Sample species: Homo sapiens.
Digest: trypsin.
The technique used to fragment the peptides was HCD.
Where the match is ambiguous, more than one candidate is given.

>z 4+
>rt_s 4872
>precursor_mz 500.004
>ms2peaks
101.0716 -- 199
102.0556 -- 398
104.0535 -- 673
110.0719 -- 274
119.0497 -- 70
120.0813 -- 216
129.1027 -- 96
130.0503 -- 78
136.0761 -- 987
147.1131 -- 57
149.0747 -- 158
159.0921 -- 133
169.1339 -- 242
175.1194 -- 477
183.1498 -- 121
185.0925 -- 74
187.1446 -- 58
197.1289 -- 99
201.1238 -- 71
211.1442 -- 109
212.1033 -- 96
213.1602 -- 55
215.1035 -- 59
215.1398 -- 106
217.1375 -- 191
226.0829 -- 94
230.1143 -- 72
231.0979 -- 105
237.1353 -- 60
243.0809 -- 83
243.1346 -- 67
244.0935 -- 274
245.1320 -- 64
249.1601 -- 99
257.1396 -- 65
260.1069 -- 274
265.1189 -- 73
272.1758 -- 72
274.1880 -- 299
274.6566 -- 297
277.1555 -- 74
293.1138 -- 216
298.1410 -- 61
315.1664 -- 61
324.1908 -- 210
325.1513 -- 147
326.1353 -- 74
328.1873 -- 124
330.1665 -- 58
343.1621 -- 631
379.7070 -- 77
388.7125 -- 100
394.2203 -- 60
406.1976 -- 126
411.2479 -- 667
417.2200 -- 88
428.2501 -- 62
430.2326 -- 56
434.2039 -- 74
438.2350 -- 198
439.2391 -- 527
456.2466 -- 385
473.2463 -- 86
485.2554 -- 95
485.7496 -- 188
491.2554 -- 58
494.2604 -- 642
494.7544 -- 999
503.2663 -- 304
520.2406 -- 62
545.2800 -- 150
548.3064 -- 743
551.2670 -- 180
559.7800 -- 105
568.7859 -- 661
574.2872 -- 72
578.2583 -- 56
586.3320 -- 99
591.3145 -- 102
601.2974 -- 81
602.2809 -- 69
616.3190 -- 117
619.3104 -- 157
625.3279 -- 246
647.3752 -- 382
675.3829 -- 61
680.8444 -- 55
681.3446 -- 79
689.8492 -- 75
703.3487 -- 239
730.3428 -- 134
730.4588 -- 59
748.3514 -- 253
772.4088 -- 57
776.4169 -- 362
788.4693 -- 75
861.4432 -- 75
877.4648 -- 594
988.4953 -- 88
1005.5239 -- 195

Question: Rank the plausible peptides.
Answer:
1. QDVLYELMQTEVHHVR [high, 99%]

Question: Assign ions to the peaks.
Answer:
y1 175.1194
y2 274.1880
y3 411.2479
y4 548.3064
y4^2+ 274.6566
y5 647.3752
y5^2+ 324.1908
y6 776.4169
y6^2+ 388.7125
y7 877.4648
y7^2+ 439.2391
y8 1005.5239
y8^2+ 503.2663
y9^2+ 568.7859
y10^2+ 625.3279
y10^3+ 417.2200
y11^2+ 689.8492
b2 244.0935
b3 343.1621
b4 456.2466
b5 619.3104
b6 748.3514
b7 861.4432
y3-17 394.2203
y6-18^2+ 379.7070
y7-18^2+ 430.2326
y8-17 988.4953
y8-18^2+ 494.2604
y8-17^2+ 494.7544
y9-18^2+ 559.7800
y10-18^2+ 616.3190
y11-18^2+ 680.8444
b2-18 226.0829
b3-18 325.1513
b3-17 326.1353
b4-18 438.2350
b5-18 601.2974
b5-17 602.2809
b6-18 730.3428
a1 101.0716
a3 315.1664
a4 428.2501
a5 591.3145
int. QT-18 212.1033
int. VL 213.1602
int. DV 215.1035
int. EL-28 215.1398
int. LM-28 217.1375
int. QT 230.1143
int. TE 231.0979
int. VH 237.1353
int. EL 243.1346
int. LM 245.1320
int. LY-28 249.1601
int. MQ 260.1069
int. YE-28 265.1189
int. LY 277.1555
int. YE 293.1138
int. DVL 328.1873
int. TEV 330.1665
int. LYE 406.1976
E immonium 102.0556
M immonium 104.0535
H immonium 110.0719
Y immonium 136.0761
y11-18^2+ M+1 681.3446

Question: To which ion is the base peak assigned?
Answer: m/z: 494.7544 | Ion: y8-17^2+ | Description: the last 8 residues (QTEVHHVR), charge 2+ after loss of ammonia

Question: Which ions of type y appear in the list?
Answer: y1, y2, y3, y4, y5, y6, y7, y8, y9, y10 and y11.